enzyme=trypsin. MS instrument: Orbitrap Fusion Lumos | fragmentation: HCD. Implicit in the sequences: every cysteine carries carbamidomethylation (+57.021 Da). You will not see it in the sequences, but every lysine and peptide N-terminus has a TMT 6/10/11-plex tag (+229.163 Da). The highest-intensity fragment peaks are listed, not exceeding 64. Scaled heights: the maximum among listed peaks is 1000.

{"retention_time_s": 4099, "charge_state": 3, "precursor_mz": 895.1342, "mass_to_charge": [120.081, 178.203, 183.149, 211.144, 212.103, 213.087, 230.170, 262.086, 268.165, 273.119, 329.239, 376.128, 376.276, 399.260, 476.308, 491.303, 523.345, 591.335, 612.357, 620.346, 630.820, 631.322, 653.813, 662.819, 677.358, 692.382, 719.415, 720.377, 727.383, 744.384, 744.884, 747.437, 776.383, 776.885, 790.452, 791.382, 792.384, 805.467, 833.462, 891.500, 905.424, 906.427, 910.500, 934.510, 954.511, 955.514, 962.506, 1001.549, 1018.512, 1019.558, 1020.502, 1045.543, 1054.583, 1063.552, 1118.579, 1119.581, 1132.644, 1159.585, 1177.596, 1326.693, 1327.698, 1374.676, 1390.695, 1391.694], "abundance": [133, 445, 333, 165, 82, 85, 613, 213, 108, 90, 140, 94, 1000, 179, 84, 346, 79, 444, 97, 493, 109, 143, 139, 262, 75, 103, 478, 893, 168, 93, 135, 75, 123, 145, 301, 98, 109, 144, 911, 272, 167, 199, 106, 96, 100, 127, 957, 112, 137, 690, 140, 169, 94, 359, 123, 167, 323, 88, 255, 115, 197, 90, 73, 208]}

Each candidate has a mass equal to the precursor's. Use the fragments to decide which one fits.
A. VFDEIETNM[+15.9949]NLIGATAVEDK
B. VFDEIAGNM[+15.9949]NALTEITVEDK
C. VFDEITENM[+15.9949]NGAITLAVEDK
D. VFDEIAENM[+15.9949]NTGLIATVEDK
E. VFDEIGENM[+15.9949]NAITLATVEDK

Option A.

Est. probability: 0.99
What each peak is: 120.081 -> imm F | 230.170 -> whole tag | 262.086 -> internal NM[+15.9949] | 329.239 -> b1 | 376.128 -> internal NM[+15.9949]N | 376.276 -> y1 | 476.308 -> b2 | 491.303 -> y2 | 591.335 -> b3 | 620.346 -> y3 | 692.382 -> a4 | 719.415 -> y4 | 720.377 -> b4 | 790.452 -> y5 | 805.467 -> a5 | 833.462 -> b5 | 891.500 -> y6 | 934.510 -> a6 | 962.506 -> b6 | 1001.549 -> y8-H2O | 1019.558 -> y8 | 1045.543 -> b7-H2O | 1063.552 -> b7 | 1132.644 -> y9 | 1159.585 -> b8-H2O | 1177.596 -> b8 | 1374.676 -> b10-CH4SO